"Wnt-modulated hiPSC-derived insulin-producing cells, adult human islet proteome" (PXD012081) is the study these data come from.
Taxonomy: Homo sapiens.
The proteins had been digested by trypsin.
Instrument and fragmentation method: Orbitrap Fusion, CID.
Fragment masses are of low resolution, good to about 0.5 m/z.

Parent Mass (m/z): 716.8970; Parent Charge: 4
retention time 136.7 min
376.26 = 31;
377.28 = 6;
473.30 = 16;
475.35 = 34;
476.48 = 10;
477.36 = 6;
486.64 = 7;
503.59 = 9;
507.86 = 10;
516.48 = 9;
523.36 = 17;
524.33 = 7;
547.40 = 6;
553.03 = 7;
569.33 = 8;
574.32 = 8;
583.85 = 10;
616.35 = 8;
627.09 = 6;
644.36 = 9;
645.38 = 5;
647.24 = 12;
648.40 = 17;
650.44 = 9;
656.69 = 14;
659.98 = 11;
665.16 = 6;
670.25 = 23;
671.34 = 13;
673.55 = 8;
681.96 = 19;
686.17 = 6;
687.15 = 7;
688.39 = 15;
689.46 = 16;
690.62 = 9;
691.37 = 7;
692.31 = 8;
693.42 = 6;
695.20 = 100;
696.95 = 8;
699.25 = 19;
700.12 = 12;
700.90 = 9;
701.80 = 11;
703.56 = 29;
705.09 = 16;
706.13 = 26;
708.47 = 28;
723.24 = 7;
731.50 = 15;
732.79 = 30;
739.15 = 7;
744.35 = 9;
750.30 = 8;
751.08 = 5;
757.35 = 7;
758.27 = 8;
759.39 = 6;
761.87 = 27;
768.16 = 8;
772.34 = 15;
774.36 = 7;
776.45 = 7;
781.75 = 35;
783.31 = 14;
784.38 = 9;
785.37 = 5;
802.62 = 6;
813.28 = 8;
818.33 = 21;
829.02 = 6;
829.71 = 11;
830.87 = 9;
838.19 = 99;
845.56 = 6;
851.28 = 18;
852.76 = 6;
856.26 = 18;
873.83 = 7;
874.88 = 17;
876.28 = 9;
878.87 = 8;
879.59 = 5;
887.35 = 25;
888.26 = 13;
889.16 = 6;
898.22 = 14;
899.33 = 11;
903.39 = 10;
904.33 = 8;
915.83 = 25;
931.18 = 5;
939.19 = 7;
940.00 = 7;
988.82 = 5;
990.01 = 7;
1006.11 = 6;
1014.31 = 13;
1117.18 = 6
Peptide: [TMT6plex]-TSPENETELIK[TMT6plex]EHDLFFK[TMT6plex], high, 99%
Chemical formula: C122[13C]12H209N26[15N]3O39
Error: +0.4 ppm
Protein: Phospholipid-transporting ATPase IF (ATP11B, Q9Y2G3)
Species: Homo sapiens
Interpreted peaks:
ion	m/z
y1	376.26
y1 M+1	377.28
y2	523.36
y2 M+1	524.33
b4	644.36
y3	670.25
y3 M+1	671.34
b15^3	732.79
b5	758.27
b16^3	781.75
y4	783.31
y4 M+1	784.38
y9^2	818.33
b11^2	851.28
y10^2	874.88
b6	887.35
b6 M+1	888.26
y11^2	939.19